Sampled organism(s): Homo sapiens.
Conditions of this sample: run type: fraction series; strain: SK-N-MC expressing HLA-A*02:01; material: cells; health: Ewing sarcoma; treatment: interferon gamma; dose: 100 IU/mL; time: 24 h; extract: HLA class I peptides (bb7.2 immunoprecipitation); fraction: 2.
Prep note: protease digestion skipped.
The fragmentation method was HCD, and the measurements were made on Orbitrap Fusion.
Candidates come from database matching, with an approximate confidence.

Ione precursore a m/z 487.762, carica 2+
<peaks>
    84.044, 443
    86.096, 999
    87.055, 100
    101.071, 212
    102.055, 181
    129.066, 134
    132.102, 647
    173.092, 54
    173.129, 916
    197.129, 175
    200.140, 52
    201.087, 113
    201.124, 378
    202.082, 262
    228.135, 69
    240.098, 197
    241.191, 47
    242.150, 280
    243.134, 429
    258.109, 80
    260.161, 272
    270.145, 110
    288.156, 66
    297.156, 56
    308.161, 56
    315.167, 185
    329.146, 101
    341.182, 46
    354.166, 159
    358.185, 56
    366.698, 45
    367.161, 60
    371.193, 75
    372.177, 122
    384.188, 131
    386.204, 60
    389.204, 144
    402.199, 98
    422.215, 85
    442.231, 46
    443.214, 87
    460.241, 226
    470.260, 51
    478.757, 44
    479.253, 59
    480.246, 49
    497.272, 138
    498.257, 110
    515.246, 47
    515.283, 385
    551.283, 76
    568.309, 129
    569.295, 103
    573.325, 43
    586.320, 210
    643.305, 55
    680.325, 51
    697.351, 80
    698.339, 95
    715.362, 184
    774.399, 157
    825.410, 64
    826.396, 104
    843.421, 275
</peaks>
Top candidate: SLSNLAEQL, probability 99%
Formula: C41H71N11O16
Monoisotopic mass: 973.5080 Da
Measured neutral mass: 973.509 Da
Residues the ladder does not order: S1-L2
Peak assignments: immonium E-H2O (84.04); immonium L/I (86.10); immonium N (87.06); immonium Q (101.07); immonium E (102.06); y1 (132.10); int(AE-CO) (173.09); a2 (173.13); int(NL-CO) (200.14); int(AE) (201.09); b2 (201.12); int(SN) (202.08); int(NL) (228.14); int(EQ-H2O) (240.10); y2-H2O (242.15); y2-NH3 (243.13); int(EQ) (258.11); y2 (260.16); b3-H2O (270.15); b3 (288.16); int(LSN-H2O) (297.16); int(LSN) (315.17); int(AEQ) (329.15); y3-H2O (371.19); y3-NH3 (372.18); b4-H2O (384.19); int(SNLA) (386.20); y3 (389.20); b4 (402.20); y4-H2O (442.23); y4-NH3 (443.21); y4 (460.24); prec-H2O++ (478.76); prec-NH3++ (479.25); b5-H2O (497.27); b5-NH3 (498.26); b5 (515.28); b6-H2O (568.31); b6-NH3 (569.30); y5 (573.33); b6 (586.32); b7-H2O (697.35); b7-NH3 (698.34); b7 (715.36); y7 (774.40); b8-H2O (825.41); b8-NH3 (826.40); b8 (843.42)